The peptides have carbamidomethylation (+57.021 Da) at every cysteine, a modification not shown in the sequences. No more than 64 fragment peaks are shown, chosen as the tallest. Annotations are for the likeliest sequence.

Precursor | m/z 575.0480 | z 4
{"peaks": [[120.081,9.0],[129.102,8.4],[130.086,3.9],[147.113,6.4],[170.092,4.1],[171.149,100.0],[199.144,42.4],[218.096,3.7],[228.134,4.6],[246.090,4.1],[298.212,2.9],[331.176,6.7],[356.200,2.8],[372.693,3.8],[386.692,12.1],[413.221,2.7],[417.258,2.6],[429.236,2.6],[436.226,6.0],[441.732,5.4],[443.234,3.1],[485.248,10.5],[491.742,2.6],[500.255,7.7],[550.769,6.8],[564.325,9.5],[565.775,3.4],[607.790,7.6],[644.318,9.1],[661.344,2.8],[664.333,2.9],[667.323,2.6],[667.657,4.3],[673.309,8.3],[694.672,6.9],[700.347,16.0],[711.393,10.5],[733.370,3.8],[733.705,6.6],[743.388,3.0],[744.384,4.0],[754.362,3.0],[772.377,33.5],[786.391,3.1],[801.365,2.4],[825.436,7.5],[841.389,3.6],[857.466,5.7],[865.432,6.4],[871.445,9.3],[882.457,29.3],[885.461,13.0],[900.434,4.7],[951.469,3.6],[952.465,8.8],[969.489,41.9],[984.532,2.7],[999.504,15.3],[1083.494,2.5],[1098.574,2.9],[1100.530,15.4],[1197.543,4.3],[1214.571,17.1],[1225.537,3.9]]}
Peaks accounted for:
  147.113 y1 +K
  417.258 y3 +RN
  564.325 y4 +F
  711.393 y5 +F
  356.200 y5++
  825.436 y6 +N
  413.221 y6++
  882.457 y7 +G
  441.732 y7++
  969.489 y8 +S
  485.248 y8++
  1100.530 y9 +M
  550.769 y9++
  1214.571 y10 +N
  607.790 y10++
  664.333 y11++ +I
  667.323 y16+++
  700.347 y17+++ +V
  733.370 y18+++ +V
  199.144 b2 +VV
  298.212 b3 +V
  129.102 y1-H2O
  130.086 y1-NH3
  865.432 y7-NH3
  952.465 y8-NH3
  1083.494 y9-NH3
  1197.543 y10-NH3
  171.149 a2
  218.096 internal NM-CO
  228.134 internal IN
  246.090 internal NM
  120.081 F immonium
  667.657 y16+++ M+1
  733.705 y18+++ M+1
ID: VVVVRCEQINMSGNFFRNK
Estimated confidence: very strong, 99%
Other possibilities: none found
Modifications: only the fixed ones
Monoisotopic mass: 2296.1569 Da
Precursor error: +2.6 ppm
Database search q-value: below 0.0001
Protein: Large ribosomal subunit protein uL13 (LOC113507777, A0A7E5X019)
Location: 35-53
Residues whose order the peaks leave open: V4-Q8, R17-N18

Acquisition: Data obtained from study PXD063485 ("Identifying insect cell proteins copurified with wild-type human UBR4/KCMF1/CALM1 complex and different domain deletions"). Sample source (organism): Trichoplusia ni. The peptides result from digestion with trypsin. Instrument: Orbitrap Exploris 480, HCD.